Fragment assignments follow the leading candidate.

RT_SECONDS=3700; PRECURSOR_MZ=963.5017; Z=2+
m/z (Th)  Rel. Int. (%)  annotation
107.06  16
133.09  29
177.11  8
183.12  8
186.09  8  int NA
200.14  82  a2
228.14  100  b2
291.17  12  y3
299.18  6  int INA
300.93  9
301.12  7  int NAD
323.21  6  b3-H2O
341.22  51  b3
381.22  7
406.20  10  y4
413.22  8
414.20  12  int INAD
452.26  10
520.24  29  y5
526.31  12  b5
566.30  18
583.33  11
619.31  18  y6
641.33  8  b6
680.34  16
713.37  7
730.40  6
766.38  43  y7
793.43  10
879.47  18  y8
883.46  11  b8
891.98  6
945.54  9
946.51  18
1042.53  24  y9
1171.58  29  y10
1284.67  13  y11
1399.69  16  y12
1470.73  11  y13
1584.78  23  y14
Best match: NLINADIEYIFVNDGSK picked at isotope +1, fairly confident, 90%
Mods: none | Elemental formula: C86H133N21O29 | Monoisotopic mass: 1923.9578 Da | Explained intensity: 74% | Backbone bonds with an ion: 13 of 16 | Observed mass: 1924.989 Da (M+1 peak)

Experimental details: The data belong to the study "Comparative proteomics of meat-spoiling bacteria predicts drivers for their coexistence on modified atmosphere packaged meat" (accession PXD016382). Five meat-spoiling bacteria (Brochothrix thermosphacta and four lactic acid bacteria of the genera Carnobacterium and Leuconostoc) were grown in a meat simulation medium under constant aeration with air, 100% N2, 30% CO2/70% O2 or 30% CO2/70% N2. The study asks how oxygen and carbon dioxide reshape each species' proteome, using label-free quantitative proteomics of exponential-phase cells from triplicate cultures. Conditions of this sample: material: bacterial cells; medium: meat simulation medium; time: exponential growth phase. Digest: trypsin. Spectra from Q Exactive HF-X, fragmentation method HCD.